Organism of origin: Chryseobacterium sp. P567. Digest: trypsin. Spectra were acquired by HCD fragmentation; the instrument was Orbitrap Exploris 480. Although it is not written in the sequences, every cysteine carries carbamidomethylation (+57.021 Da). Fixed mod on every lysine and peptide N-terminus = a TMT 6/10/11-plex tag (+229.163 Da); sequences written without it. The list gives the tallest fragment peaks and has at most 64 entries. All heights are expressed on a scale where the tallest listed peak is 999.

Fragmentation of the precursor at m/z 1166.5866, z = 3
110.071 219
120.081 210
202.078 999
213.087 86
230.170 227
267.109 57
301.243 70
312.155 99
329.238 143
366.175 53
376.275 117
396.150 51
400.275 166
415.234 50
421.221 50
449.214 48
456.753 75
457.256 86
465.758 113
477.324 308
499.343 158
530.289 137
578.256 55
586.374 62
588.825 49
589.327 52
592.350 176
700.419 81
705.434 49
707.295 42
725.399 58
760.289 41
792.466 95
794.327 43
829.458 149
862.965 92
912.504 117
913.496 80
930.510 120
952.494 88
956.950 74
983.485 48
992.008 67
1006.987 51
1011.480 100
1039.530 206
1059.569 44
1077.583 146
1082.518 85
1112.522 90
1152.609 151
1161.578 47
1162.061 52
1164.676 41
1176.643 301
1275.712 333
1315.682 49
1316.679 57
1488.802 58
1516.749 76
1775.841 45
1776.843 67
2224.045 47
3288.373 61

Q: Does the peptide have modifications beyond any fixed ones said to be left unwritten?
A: No modifications to list.

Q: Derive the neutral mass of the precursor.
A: Using (m/z − 1.00728) × 3, the mass is 3496.738 Da.

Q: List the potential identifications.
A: VAVSNETFVVPDVHEESNYLSCSIDTK (0.99)

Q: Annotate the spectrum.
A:
110.071  Imm-H
120.081  Imm-F
213.087  internal PD
230.170  cleaved tag
267.109  internal HE
301.243  a1
312.155  internal VPD
329.238  b1
366.175  internal VHE
376.275  y1
396.150  internal HEE
400.275  b2
449.214  internal PDVH
477.324  y2
499.343  b3
578.256  internal PDVHE
586.374  b4
592.350  y3
700.419  b5
705.434  y4
707.295  internal PDVHEE
792.466  y5
829.458  b6
912.504  b7-H2O
930.510  b7
952.494  y6
1039.530  y7
1059.569  b8-H2O
1077.583  b8
1152.609  y8
1176.643  b9
1275.712  b10
1315.682  y9
1316.679  y9 iso1
1516.749  y11